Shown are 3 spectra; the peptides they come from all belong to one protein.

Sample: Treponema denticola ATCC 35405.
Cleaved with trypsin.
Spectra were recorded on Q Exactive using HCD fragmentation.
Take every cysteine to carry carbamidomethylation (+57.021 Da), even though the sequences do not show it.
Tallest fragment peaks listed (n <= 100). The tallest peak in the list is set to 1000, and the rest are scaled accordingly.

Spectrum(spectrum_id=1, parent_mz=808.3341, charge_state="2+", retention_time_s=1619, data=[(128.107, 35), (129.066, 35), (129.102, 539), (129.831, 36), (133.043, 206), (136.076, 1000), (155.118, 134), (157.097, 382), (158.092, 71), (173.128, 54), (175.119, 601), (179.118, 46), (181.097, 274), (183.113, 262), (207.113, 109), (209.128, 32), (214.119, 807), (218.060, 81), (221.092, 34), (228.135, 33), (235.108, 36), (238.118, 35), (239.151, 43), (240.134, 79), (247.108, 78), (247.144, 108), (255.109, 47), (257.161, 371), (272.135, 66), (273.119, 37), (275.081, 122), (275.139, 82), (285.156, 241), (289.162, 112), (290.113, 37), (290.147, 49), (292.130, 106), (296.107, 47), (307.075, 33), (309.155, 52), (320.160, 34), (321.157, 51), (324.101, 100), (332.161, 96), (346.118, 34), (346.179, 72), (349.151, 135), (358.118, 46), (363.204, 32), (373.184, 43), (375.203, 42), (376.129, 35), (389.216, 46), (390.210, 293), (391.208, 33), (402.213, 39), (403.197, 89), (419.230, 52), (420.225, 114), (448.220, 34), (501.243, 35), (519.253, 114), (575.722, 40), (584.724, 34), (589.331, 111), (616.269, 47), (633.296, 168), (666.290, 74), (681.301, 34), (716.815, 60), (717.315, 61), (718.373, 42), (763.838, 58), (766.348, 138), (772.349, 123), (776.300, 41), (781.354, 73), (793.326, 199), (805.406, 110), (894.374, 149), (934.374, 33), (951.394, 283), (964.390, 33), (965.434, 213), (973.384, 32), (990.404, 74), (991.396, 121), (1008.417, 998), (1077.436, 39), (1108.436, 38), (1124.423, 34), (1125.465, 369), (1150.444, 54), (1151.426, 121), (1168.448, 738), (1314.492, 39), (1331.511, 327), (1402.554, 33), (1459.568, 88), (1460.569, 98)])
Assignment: GVGAYCGGTCNETNR, almost certain
Ion assignments: 129.066 -> GA internal, 129.102 -> a2, 133.043 -> Imm-C(cam), 136.076 -> Imm-Y, 157.097 -> b2, 158.092 -> y1-NH3, 175.119 -> y1, 207.113 -> AY-CO internal, 214.119 -> b3, 218.060 -> CG internal, 228.135 -> VGA internal, 235.108 -> AY internal, 257.161 -> a4, 272.135 -> y2-NH3, 275.081 -> CN internal, 285.156 -> b4, 289.162 -> y2, 292.130 -> GAY internal, 296.107 -> YC-CO internal, 324.101 -> YC internal, 358.118 -> TCN-H2O internal, 373.184 -> y3-NH3, 376.129 -> TCN internal, 390.210 -> y3, 420.225 -> a5, 448.220 -> b5, 501.243 -> y4-H2O, 519.253 -> y4, 575.722 -> y10-H2O++, 584.724 -> y10++, 616.269 -> y5-NH3, 633.296 -> y5, 776.300 -> y6-NH3, 793.326 -> y6, 894.374 -> y7, 934.374 -> y8-NH3, 951.394 -> y8, 990.404 -> y9-H2O, 991.396 -> y9-NH3, 1008.417 -> y9, 1150.444 -> y10-H2O, 1151.426 -> y10-NH3, 1168.448 -> y10, 1314.492 -> y11-NH3, 1331.511 -> y11, 1402.554 -> y12, 1459.568 -> y13, 1460.569 -> y13 isotope

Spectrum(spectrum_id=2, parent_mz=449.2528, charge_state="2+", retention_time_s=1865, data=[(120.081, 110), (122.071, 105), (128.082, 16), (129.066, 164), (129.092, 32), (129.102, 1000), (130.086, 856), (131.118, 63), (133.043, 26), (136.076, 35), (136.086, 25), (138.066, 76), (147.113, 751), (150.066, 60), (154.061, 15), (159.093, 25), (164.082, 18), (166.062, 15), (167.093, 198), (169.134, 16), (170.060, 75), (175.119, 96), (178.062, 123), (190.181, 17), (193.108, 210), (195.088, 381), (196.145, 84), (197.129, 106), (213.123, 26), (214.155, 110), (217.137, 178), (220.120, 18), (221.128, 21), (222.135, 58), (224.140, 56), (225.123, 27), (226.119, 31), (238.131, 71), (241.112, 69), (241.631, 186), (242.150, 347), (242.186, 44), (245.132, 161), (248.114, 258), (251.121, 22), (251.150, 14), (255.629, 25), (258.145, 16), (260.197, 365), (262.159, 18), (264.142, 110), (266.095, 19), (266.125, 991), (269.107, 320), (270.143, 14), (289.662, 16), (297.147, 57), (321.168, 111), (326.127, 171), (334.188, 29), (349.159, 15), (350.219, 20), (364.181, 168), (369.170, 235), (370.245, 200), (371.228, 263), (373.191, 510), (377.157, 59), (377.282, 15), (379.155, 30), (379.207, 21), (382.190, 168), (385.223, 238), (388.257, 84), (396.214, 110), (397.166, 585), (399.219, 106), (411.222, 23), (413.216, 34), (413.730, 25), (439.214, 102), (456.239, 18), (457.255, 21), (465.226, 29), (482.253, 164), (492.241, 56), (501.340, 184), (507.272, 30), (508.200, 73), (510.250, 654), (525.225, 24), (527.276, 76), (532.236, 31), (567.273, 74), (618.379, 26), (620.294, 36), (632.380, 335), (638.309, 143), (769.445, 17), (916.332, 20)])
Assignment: AGHMIQIK, almost certain
Ion assignments: 129.066 -> b2, 129.102 -> y1-H2O, 130.086 -> y1-NH3, 147.113 -> y1, 167.093 -> GH-CO internal, 195.088 -> GH internal, 214.155 -> IQ-CO internal, 217.137 -> MI-CO internal, 238.131 -> a3, 241.112 -> HM-CO internal, 242.150 -> IQ internal, 242.186 -> y2-H2O, 245.132 -> MI internal, 248.114 -> b3-H2O, 255.629 -> b5++, 260.197 -> y2, 266.125 -> b3, 269.107 -> HM internal, 326.127 -> GHM internal, 369.170 -> a4, 370.245 -> y3-H2O, 371.228 -> y3-NH3, 373.191 -> MIQ internal, 379.155 -> b4-H2O, 382.190 -> HMI internal, 385.223 -> y6++, 388.257 -> y3, 397.166 -> b4, 413.730 -> y7++, 439.214 -> GHMI internal, 482.253 -> a5, 492.241 -> b5-H2O, 501.340 -> y4, 510.250 -> b5, 620.294 -> b6-H2O, 632.380 -> y5, 638.309 -> b6, 769.445 -> y6

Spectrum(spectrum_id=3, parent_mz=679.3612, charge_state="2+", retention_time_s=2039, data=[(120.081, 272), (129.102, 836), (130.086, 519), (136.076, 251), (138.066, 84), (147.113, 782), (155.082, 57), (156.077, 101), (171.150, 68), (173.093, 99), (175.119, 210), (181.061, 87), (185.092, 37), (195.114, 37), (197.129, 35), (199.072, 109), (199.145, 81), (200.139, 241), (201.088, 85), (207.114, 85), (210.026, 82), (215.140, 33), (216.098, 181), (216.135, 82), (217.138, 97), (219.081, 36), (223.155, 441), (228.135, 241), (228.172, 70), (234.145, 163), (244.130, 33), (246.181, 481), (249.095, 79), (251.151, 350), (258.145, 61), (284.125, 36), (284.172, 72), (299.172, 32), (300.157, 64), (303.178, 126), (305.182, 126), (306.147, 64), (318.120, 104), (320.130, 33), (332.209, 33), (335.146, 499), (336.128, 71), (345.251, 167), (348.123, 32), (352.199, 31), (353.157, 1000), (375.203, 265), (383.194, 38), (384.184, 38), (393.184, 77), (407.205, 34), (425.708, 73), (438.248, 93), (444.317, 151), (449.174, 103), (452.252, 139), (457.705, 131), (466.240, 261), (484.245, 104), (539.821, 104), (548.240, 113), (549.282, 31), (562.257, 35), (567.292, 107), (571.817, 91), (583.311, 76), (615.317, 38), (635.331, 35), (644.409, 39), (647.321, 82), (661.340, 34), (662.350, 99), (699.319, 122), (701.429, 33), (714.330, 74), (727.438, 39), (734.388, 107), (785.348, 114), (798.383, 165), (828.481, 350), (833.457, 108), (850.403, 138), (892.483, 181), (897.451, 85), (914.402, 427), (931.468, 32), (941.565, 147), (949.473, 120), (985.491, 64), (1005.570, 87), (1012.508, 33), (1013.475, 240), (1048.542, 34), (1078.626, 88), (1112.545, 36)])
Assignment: SQHITM[Oxidation]AEVVVK, almost certain
Ion assignments: 129.102 -> y1-H2O, 130.086 -> y1-NH3, 147.113 -> y1, 171.150 -> VV-CO internal, 173.093 -> AE-CO internal, 197.129 -> IT-H2O internal, 199.072 -> b2-NH3, 199.145 -> VV internal, 201.088 -> AE internal, 215.140 -> IT internal, 216.098 -> b2, 219.081 -> M[Oxidation]A internal, 223.155 -> HI-CO internal, 228.172 -> y2-H2O, 246.181 -> y2, 251.151 -> HI internal, 300.157 -> AEV internal, 320.130 -> TM[Oxidation]A internal, 335.146 -> b3-H2O, 336.128 -> b3-NH3, 345.251 -> y3, 348.123 -> M[Oxidation]AE internal, 352.199 -> HIT internal, 353.157 -> b3, 384.184 -> b7-H2O++, 393.184 -> b7++, 438.248 -> a4, 444.317 -> y4, 457.705 -> b8++, 466.240 -> b4, 539.821 -> y10-CH4SO++, 549.282 -> b5-H2O, 567.292 -> b5, 571.817 -> y10++, 644.409 -> y6, 714.330 -> b6, 727.438 -> y7-CH4SO, 785.348 -> b7, 828.481 -> y8-CH4SO, 850.403 -> b8-CH4SO, 892.483 -> y8, 914.402 -> b8, 941.565 -> y9-CH4SO, 949.473 -> b9-CH4SO, 1005.570 -> y9, 1013.475 -> b9, 1048.542 -> b10-CH4SO, 1078.626 -> y10-CH4SO, 1112.545 -> b10

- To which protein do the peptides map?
  methylaspartate ammonia-lyase (TDE_2235, Q73KI3).

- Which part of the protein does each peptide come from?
  SQHITMAEVVVK (145-156), AGHMIQIK (324-331), GVGAYCGGTCNETNR (352-366).

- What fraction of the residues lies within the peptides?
  That is 35 of 412 residues, so 8%.